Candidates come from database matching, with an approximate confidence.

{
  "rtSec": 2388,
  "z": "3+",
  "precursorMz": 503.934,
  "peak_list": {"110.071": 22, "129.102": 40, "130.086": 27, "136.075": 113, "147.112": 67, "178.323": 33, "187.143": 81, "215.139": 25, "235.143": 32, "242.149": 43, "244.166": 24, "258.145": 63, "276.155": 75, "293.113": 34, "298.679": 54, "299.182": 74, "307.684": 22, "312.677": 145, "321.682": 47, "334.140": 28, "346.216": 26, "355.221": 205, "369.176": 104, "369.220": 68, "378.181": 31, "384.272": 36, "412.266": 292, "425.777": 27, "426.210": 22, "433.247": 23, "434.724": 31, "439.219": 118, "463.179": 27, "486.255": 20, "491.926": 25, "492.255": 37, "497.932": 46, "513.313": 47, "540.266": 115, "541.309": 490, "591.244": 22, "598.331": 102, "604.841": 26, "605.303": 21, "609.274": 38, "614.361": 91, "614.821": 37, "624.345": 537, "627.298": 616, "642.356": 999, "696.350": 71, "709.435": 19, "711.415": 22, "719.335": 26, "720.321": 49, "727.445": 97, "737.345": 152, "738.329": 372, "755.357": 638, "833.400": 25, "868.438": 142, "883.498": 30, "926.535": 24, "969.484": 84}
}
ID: RAALETLQSTYEK
Confidence: 99%
Could also be: nothing close
Bond coverage: 10 of 12 | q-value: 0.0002 | Order not fixed by the main ion series: R1-A3
Fragment ions: y1+ at 147.112; y2+ at 276.155; y3+ at 439.219; y4+ at 540.266; y5+ at 627.298; y6+ at 755.357; y6++ at 378.181; y7+ at 868.438; y7++ at 434.724; y8+ at 969.484; b3+ at 299.182; b4+ at 412.266; b5+ at 541.309; b6+ at 642.356; b6++ at 321.682; b8+ at 883.498; y1-H2O+ at 129.102; y1-NH3+ at 130.086; y2-H2O+ at 258.145; y6-H2O+ at 737.345; y6-NH3+ at 738.329; y6-H2O++ at 369.176; y7-NH3++ at 426.210; b6-H2O+ at 624.345; b6-H2O++ at 312.677; b7-H2O++ at 369.220; b8-H2O++ at 433.247; a4+ at 384.272; a5+ at 513.313; a6+ at 614.361; prec-H2O+++ at 497.932; internal-TL-CO at 187.143; internal-TL at 215.139; internal-LQ at 242.149; internal-YE at 293.113; imm(Y) at 136.075

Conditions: Organisms in this study: Yarrowia lipolytica and Rhodotorula toruloides. Sample conditions: strain: IFO0880; material: cells; method: label-free data-dependent acquisition, Orbitrap Fusion Lumos. Protease for the digest: trypsin. Tandem mass spectra were obtained by HCD.